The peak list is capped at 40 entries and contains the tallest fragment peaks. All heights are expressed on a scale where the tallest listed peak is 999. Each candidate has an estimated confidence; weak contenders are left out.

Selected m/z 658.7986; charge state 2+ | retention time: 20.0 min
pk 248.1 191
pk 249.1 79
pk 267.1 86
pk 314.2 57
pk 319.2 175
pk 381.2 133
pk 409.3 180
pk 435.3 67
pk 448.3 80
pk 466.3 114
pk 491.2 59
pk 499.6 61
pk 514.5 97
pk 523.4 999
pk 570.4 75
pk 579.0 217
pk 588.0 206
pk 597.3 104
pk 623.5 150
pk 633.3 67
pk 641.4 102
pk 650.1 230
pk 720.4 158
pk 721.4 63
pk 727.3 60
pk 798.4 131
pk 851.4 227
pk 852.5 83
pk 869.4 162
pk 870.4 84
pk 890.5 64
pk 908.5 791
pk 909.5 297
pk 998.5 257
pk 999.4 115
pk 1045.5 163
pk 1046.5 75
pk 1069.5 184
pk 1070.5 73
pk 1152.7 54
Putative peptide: AAEHGMSNAEATK
Match confidence: 99%
Other contenders: nothing close
Modifications: none; Error: -0.0 ppm; Explained intensity: 90%; Bond coverage: 11 of 12; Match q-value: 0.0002; Precursor neutral mass: 1315.583 Da
Marked peaks:
248.1	y2
319.2	y3
633.3	y6
720.4	y7
851.4	y8
908.5	y9
1045.5	y10
523.4	y10^2
588.0	y11^2
623.5	y12^2
409.3	b4
466.3	b5
597.3	b6
798.4	b8
869.4	b9
435.3	b9^2
998.5	b10
1069.5	b11
890.5	y9-H2O
514.5	y10-H2O^2
579.0	y11-H2O^2
1152.7	b12-H2O
381.2	a4
650.1	precursor-H2O^2
721.4	y7 13C
852.5	y8 13C
870.4	b9 13C
909.5	y9 13C
999.4	b10 13C
1046.5	y10 13C
1070.5	b11 13C

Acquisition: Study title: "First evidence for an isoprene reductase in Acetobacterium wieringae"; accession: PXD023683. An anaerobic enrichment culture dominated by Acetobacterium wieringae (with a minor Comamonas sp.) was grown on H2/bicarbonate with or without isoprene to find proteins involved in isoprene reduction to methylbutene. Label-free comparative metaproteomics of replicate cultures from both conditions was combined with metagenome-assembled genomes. Experimental condition: organism: enrichment culture (Acetobacterium wieringae and Comamonas sp.); material: cells; medium: H2/bicarbonate minimal medium; treatment: no isoprene; time: 10 days. The digesting enzyme was trypsin. How were the spectra acquired? On Orbitrap Fusion Lumos, using HCD. Low-resolution MS/MS; allow 0.5 m/z on fragment masses.